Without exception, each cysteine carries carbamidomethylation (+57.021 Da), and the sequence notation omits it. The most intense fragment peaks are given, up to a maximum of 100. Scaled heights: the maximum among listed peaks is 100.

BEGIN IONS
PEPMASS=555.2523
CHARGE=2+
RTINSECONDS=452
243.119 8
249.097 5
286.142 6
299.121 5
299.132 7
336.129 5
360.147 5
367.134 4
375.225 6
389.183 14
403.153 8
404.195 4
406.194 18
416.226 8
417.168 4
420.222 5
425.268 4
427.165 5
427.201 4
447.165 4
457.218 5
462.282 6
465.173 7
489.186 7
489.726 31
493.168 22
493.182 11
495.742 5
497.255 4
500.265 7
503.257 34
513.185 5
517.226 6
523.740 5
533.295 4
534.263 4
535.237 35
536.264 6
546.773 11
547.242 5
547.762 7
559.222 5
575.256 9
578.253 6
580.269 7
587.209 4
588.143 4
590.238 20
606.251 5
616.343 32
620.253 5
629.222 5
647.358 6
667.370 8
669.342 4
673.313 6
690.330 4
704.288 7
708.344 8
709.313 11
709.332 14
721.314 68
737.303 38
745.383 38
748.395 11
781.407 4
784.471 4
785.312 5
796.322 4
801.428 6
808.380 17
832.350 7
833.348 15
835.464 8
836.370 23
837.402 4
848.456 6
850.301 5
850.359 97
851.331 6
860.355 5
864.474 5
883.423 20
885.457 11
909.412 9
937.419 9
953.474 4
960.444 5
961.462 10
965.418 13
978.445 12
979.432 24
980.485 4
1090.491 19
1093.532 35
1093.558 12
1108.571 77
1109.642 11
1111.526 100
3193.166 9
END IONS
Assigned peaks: 850.359 y7, 721.314 y6, 535.237 y5, 489.726 y8^2, 406.194 y4, 833.348 y7-17, 389.183 b3, 978.445 y8, 575.256 b4, 243.119 b2-17, 704.288 y6-17, 832.350 y7-18, 517.226 y5-18, 960.444 y8-18, 417.168 y7-17^2
Proposed sequence: MKEWESDGK (confident, 98%)
Chemical formula: C47H72N12O17S
Calculated monoisotopic mass: 1108.4859 Da
Precursor mass error: +3.7 ppm
Matched intensity: 26%
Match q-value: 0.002
Precursor neutral mass: 1108.490 Da
Order taken from the database: S6-K9

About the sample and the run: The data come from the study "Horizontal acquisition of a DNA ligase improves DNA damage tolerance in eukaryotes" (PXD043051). Material from Adineta vaga was analysed. The digestion used trypsin. Source instrument: timsTOF Pro.